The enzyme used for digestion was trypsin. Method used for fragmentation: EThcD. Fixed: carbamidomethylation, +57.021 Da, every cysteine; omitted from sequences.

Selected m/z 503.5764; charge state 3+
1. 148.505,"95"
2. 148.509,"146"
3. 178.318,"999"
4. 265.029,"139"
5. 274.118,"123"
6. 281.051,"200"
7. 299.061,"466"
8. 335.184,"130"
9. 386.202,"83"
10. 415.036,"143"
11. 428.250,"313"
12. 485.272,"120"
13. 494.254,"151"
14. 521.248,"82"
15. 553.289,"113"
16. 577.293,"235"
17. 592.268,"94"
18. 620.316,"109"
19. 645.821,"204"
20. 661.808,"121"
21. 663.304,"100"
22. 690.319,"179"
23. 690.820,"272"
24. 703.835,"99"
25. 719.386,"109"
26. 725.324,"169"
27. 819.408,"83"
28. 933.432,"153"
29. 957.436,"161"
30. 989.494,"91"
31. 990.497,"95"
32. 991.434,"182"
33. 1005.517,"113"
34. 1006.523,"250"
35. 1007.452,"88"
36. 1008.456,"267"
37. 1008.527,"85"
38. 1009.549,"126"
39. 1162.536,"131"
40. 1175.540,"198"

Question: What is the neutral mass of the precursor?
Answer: The calculation (m/z − 1.00728) × 3 returns 1507.707 Da.

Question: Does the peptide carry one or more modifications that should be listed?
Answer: Nope.

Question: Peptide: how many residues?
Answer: A total of 13 residues.

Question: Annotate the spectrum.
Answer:
335.184,z3 +FGK
553.289,z5 +AF
933.432,z8 +DHQ
1162.536,z10 +TQ
645.821,z11++ +K
577.293,c5
957.436,c8 +DHQ
1175.540,c10 +AF
661.808,c11++ +F
690.319,c12++ +G
819.408,z7+H
690.820,c12++ isotope

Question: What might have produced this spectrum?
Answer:
1) SDKTQDHQAFFGK: high, 99%

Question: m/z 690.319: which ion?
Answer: m/z: 690.319 | Ion: c12++ | Description: the first 12 residues (SDKTQDHQAFFG), charge 2+